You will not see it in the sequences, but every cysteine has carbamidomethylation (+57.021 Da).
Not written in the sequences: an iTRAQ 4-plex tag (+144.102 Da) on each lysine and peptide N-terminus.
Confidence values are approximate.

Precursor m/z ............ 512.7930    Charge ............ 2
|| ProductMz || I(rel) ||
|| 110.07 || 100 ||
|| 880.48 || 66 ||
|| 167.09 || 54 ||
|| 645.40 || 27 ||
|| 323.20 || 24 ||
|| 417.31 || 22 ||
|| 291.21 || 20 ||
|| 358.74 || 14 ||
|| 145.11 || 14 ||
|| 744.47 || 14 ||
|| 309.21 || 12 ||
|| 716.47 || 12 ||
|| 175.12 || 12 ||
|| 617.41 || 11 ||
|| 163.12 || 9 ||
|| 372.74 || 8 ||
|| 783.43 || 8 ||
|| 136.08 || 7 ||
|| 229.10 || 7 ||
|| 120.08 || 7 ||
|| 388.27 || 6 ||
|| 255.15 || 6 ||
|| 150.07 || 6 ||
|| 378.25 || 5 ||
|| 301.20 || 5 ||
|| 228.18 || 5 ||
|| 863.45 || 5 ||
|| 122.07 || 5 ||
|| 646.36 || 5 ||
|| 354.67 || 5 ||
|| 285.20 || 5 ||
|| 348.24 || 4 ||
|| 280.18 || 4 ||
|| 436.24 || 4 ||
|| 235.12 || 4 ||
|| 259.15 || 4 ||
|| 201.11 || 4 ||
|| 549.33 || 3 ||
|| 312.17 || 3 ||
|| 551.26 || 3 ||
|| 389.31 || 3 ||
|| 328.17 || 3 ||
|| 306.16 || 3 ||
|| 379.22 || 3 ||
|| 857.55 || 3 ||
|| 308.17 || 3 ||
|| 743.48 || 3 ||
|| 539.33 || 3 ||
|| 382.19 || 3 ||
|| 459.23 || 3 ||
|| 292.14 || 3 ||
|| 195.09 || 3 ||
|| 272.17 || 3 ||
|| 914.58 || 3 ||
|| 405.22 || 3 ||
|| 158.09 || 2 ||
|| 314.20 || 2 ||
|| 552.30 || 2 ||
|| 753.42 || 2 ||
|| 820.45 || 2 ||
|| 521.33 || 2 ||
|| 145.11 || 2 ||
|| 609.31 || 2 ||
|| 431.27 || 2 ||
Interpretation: PHGIFGPR - 0.85
Mods: only the fixed ones
Error: -2.1 ppm
Explained intensity: 30%
Cleavages seen: 6 of 7
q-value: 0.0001
From protein: Sterol-4-alpha-carboxylate 3-dehydrogenase, decarboxylating (Nsdhl, Q9R1J0)
Location: 189-196
Taxon: Mus musculus
Neutral mass: 1023.571 Da
Peak labels: 110.07 (imm. H); 120.08 (imm. F); 145.11 (tag ion); 158.09 (y(1)-NH3); 175.12 (y(1)); 255.15 (y(2)-NH3); 272.17 (y(2)); 308.17 (internal HGI); 312.17 (y(3)-NH3); 379.22 (b(2)); 436.24 (b(3)); 459.23 (y(4)-NH3); 521.33 (a(4)); 549.33 (b(4)); 646.36 (y(6)); 753.42 (b(6)); 783.43 (y(7))

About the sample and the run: The sample originates from Mus musculus. The sample: material: sperm; itraq mix: Cmtm4 knockout and wild type. The protein sample was treated with trypsin for digestion. Note that the instrument was Q Exactive.